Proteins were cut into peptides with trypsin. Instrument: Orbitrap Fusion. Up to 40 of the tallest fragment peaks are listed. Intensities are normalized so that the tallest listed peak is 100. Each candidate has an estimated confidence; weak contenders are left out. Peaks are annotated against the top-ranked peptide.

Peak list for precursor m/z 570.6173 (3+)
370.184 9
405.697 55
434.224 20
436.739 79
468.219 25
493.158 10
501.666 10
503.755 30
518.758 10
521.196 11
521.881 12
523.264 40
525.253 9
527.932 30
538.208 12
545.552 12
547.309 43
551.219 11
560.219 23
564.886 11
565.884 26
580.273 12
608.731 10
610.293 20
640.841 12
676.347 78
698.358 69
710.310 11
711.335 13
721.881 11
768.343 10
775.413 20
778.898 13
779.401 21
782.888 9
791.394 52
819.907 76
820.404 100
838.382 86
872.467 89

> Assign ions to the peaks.
820.404 -> y15^2 isotope, 872.467 -> y8, 838.382 -> b8, 436.739 -> y8^2, 676.347 -> y6, 819.907 -> y15^2, 698.358 -> y13^2, 791.394 -> y14^2, 547.309 -> y5, 527.932 -> y14^3, 468.219 -> b9^2, 434.224 -> y4, 775.413 -> y7, 640.841 -> y12^2, 782.888 -> y14-17^2

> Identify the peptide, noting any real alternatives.
AGWDTHGLPVELGTEK
Confidence: 0.99
Other possibilities: -